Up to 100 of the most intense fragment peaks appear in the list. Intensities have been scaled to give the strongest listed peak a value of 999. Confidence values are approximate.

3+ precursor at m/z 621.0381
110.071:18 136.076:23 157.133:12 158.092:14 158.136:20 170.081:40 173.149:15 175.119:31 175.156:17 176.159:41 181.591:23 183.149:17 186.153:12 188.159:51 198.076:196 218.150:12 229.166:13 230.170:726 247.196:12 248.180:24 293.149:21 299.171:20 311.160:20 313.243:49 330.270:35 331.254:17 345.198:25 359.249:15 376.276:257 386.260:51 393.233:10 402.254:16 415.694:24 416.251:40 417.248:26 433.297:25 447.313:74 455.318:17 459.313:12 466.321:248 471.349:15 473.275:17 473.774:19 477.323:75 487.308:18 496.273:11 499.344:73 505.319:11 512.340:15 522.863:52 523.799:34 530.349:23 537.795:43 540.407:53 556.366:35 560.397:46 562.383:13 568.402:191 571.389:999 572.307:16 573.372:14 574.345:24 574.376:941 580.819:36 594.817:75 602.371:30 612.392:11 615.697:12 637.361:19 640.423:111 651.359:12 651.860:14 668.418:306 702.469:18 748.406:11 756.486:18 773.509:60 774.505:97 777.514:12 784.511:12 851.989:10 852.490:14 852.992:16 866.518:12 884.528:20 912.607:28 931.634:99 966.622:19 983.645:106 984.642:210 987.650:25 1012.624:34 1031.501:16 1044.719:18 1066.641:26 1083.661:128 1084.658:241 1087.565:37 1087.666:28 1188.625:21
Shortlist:
  (tmt)-DK(tmt)ENENIIAK(tmt)	fairly high, 90%
Modifications: a TMT 6/10/11-plex tag on the N-terminus, a TMT 6/10/11-plex tag on K2 and a TMT 6/10/11-plex tag on K10; Elemental formula: C73[13C]12H144N17[15N]3O25; Monoisotopic mass: 1860.0925 Da; Precursor error: -0.0 ppm; Bonds covered: 8 of 9; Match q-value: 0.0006; Neutral mass: 1860.092 Da; Order not shown by the fragments: K2-E3
Ion assignments:
m/z 376.276: y1
m/z 447.313: y2
m/z 560.397: y3
m/z 345.198: b1
m/z 416.251: b3++
m/z 473.275: b4++
m/z 537.795: b5++
m/z 1188.625: b6
m/z 594.817: b6++
m/z 651.359: b7++
m/z 359.249: y1-NH3
m/z 230.170: cleaved tag
m/z 473.774: b4++ 13C
m/z 651.860: b7++ 13C

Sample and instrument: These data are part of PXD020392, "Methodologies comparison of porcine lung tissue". The sample derives from Sus scrofa domesticus. Experimental condition: material: lung tissue; tmt mix: control and hydrogen sulfide inhalation lung samples; fraction: fraction 4. The sample was digested using trypsin. The mass spectrometer used was Orbitrap Fusion Lumos, with HCD as the fragmentation method.